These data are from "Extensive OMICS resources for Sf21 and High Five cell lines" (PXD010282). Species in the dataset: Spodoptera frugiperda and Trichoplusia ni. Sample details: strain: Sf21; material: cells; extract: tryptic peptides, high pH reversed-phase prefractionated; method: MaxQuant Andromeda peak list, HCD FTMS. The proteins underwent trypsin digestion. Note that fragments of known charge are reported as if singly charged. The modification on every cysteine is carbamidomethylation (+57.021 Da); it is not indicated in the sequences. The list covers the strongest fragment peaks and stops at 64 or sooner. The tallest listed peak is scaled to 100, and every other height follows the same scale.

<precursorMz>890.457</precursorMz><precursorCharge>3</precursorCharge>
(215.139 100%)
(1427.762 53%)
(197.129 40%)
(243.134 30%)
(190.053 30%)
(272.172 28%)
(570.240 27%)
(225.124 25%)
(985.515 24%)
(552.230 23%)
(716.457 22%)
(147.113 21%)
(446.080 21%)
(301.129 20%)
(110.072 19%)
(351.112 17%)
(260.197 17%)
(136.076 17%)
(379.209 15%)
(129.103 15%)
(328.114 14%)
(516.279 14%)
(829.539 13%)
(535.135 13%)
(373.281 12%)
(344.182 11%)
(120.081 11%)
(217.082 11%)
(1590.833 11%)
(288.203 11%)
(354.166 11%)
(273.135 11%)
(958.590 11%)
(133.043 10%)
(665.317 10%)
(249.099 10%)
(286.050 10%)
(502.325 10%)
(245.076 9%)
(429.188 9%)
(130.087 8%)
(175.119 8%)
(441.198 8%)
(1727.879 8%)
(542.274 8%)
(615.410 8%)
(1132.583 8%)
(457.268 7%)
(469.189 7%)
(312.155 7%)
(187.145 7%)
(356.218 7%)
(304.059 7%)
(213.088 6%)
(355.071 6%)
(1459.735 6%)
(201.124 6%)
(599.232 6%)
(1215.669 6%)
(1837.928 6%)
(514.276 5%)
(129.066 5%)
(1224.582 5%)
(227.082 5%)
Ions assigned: 147.113: y1 +K | 260.197: y2 +L | 373.281: y3 +L | 187.145: y3^2 | 502.325: y4 +E | 615.410: y5 +L | 716.457: y6 +T | 829.539: y7 +I | 958.590: y8 +E | 1427.762: y12 | 1590.833: y13 +Y | 1727.879: y14 +H | 243.134: b2 +EL | 129.103: y1-H2O | 130.087: y1-NH3 | 1837.928: y15-H2O | 225.124: b2-H2O | 354.166: b3-H2O | 469.189: b4-H2O | 570.240: b5-H2O | 1224.582: b10-H2O | 215.139: a2 | 344.182: a3 | 213.088: internal PD | 217.082: internal DT | 245.076: internal ED | 273.135: internal HY-CO | 301.129: internal HY | 356.218: internal LEL | 379.209: internal LQH | 429.188: internal QHY | 457.268: internal EITL | 542.274: internal LQHY | 599.232: internal PDQEE | 110.072: imm. H | 136.076: imm. Y
Suggested sequence: ELEDTLLQHYPDQEEITLELLK
Confidence: 0.99
Modifications: none
Formula: C119H189N27O42
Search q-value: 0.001